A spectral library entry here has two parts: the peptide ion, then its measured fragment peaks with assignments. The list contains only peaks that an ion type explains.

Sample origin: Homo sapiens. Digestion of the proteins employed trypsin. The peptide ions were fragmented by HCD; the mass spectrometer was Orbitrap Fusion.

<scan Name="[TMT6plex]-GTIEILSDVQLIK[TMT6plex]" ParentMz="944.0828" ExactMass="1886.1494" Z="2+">
<peak_list>
<ion mz="230.1700" intensity="79" ann="intact tag"/>
<ion mz="287.1906" intensity="11" ann="b(1)"/>
<ion mz="376.2753" intensity="100" ann="y(1)"/>
<ion mz="388.2390" intensity="26" ann="b(2)"/>
<ion mz="473.3274" intensity="13" ann="a(3)"/>
<ion mz="489.3593" intensity="39" ann="y(2)"/>
<ion mz="501.3234" intensity="22" ann="b(3)"/>
<ion mz="602.3748" intensity="15" ann="a(4)"/>
<ion mz="602.4443" intensity="30" ann="y(3)"/>
<ion mz="630.3665" intensity="76" ann="b(4)"/>
<ion mz="715.4554" intensity="13" ann="a(5)"/>
<ion mz="730.5051" intensity="22" ann="y(4)"/>
<ion mz="743.4493" intensity="55" ann="b(5)"/>
<ion mz="829.5730" intensity="46" ann="y(5)"/>
<ion mz="856.5352" intensity="42" ann="b(6)"/>
<ion mz="935.0814" intensity="26" ann="precursor-18^2"/>
<ion mz="935.5801" intensity="32" ann="precursor-18^2 13C"/>
<ion mz="1031.6285" intensity="40" ann="y(7)"/>
<ion mz="1058.5934" intensity="84" ann="b(8)"/>
<ion mz="1144.7152" intensity="39" ann="y(8)"/>
<ion mz="1157.6615" intensity="34" ann="b(9)"/>
<ion mz="1257.7996" intensity="26" ann="y(9)"/>
<ion mz="1285.7172" intensity="42" ann="b(10)"/>
<ion mz="1398.8043" intensity="32" ann="b(11)"/>
<ion mz="1499.9270" intensity="12" ann="y(11)"/>
<ion mz="1511.8781" intensity="22" ann="b(12)"/>
</peak_list>
</scan>
Match confidence: very strong

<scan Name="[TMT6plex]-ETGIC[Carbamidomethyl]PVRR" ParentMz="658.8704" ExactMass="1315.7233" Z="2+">
<peak_list>
<ion mz="175.1191" intensity="70" ann="y(1)"/>
<ion mz="230.1703" intensity="9" ann="intact tag"/>
<ion mz="331.2183" intensity="5" ann="y(2)"/>
<ion mz="359.2129" intensity="12" ann="b(1)"/>
<ion mz="460.2613" intensity="4" ann="b(2)"/>
<ion mz="479.7669" intensity="6" ann="y(8)^2"/>
<ion mz="517.2823" intensity="4" ann="b(3)"/>
<ion mz="527.3417" intensity="3" ann="y(4)"/>
<ion mz="571.8143" intensity="13" ann="b(8)^2"/>
<ion mz="630.3679" intensity="8" ann="b(4)"/>
<ion mz="649.8645" intensity="24" ann="precursor-18^2"/>
<ion mz="650.3586" intensity="100" ann="precursor-17^2"/>
<ion mz="790.3984" intensity="14" ann="b(5)"/>
<ion mz="958.5255" intensity="9" ann="y(8)"/>
<ion mz="986.5160" intensity="7" ann="b(7)"/>
<ion mz="1114.6245" intensity="6" ann="a(8)"/>
<ion mz="1142.6199" intensity="41" ann="b(8)"/>
</peak_list>
</scan>
Match confidence: very strong

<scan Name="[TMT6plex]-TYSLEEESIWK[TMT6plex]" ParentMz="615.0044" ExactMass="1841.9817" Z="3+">
<peak_list>
<ion mz="102.0550" intensity="14" ann="Imm-E"/>
<ion mz="136.0757" intensity="3" ann="Imm-Y"/>
<ion mz="159.0916" intensity="10" ann="Imm-W"/>
<ion mz="230.1701" intensity="17" ann="intact tag"/>
<ion mz="241.0818" intensity="8" ann="internal-EE-18"/>
<ion mz="259.0926" intensity="8" ann="internal-EE"/>
<ion mz="273.1675" intensity="8" ann="y(2)-17^2"/>
<ion mz="376.2755" intensity="44" ann="y(1)"/>
<ion mz="494.2793" intensity="4" ann="b(2)"/>
<ion mz="562.3549" intensity="100" ann="y(2)"/>
<ion mz="563.3043" intensity="5" ann="b(3)-18"/>
<ion mz="581.3138" intensity="17" ann="b(3)"/>
<ion mz="666.4056" intensity="3" ann="a(4)"/>
<ion mz="675.4401" intensity="10" ann="y(3)"/>
<ion mz="676.3854" intensity="4" ann="b(4)-18"/>
<ion mz="694.3976" intensity="28" ann="b(4)"/>
<ion mz="762.4717" intensity="11" ann="y(4)"/>
<ion mz="795.4458" intensity="6" ann="a(5)"/>
<ion mz="823.4408" intensity="39" ann="b(5)"/>
<ion mz="891.5132" intensity="4" ann="y(5)"/>
<ion mz="952.4835" intensity="25" ann="b(6)"/>
<ion mz="1081.5265" intensity="13" ann="b(7)"/>
<ion mz="1150.5466" intensity="25" ann="b(8)-18"/>
<ion mz="1168.5574" intensity="16" ann="b(8)"/>
</peak_list>
</scan>
Match confidence: very strong